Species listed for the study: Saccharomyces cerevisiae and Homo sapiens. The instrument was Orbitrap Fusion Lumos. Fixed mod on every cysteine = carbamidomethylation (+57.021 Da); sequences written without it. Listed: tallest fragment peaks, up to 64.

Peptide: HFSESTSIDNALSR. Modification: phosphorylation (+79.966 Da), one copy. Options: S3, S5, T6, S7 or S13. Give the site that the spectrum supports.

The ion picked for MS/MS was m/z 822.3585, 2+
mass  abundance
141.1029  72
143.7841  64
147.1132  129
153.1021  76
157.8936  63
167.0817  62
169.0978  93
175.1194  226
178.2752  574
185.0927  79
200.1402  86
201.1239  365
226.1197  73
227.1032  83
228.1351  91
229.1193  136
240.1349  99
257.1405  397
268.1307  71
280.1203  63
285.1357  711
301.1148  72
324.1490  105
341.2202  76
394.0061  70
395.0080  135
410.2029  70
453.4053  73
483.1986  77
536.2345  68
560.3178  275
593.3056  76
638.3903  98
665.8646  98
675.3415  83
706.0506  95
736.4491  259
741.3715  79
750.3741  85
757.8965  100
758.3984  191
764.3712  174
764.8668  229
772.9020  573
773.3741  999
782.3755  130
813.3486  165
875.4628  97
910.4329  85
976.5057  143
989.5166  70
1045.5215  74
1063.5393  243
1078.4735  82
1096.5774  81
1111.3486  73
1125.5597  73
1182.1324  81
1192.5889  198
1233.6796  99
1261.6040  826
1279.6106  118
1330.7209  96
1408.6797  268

Looking at y10 at 1063.5393 and y11 at 1192.5889, the match is with S3, not with S5. The observation of y9 at 976.5057, y10 at 1063.5393 and y11 at 1192.5889 is consistent with S3 and inconsistent with T6. y9 at 976.5057, y10 at 1063.5393 and y11 at 1192.5889 can be matched with the modification on S3, but not with it on S7. HFS[Phospho]ESTSIDNALSR, with S3 as the site.

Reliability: 0.98
Annotated peaks: y1 = 175.1194 | y5 = 560.3178 | y6 = 675.3415 | y8 = 875.4628 | y9 = 976.5057 | y10 = 1063.5393 | y11 = 1192.5889 | b2 = 285.1357 | y10-H2O = 1045.5215 | y12-H3PO4 = 1261.6040 | y13-H3PO4 = 1408.6797 | b4-H3PO4 = 483.1986 | a2 = 257.1405 | precursor-H3PO4 2+ = 773.3741 | precursor-H2O 2+ = 813.3486 | internal SI = 201.1239 | internal ID = 229.1193 | internal DNA = 301.1148